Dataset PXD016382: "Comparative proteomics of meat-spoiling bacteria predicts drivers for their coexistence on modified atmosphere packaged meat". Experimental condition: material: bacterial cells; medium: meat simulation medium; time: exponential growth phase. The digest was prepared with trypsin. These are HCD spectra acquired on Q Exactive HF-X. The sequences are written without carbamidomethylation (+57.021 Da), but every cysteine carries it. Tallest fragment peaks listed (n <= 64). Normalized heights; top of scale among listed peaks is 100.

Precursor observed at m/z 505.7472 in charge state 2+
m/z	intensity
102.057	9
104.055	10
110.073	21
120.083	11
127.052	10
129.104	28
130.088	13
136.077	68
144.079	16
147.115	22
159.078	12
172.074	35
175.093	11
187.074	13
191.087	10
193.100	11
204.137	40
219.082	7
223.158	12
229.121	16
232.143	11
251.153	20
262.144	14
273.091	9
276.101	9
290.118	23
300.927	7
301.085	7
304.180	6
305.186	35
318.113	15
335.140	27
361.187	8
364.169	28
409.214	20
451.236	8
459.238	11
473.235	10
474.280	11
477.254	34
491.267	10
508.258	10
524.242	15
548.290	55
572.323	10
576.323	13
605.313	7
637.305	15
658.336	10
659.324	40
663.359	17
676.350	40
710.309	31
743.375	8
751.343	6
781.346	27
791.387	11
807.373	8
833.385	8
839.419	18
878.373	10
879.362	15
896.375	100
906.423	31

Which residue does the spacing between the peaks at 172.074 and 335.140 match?
The separation is 163.066, consistent with tyrosine (Y) at residue mass 163.063.

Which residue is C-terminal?
Lysine (K).

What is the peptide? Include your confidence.
NGYQGWTGK (prob. 99%)

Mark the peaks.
[(129.104, "y1-H2O"), (130.088, "y1-NH3"), (136.077, "imm(Y)"), (144.079, "a2"), (147.115, "y1"), (172.074, "b2"), (204.137, "y2"), (305.186, "y3"), (318.113, "b3-NH3"), (335.140, "b3"), (491.267, "y4"), (548.290, "y5"), (658.336, "y6-H2O"), (659.324, "y6-NH3"), (676.350, "y6"), (839.419, "y7")]
Probable co-eluting peptide: INAGEDFDK (2+, m/z 504.74): y2 262.144, y3 409.214, y4 524.242, y6 710.309, y7 781.346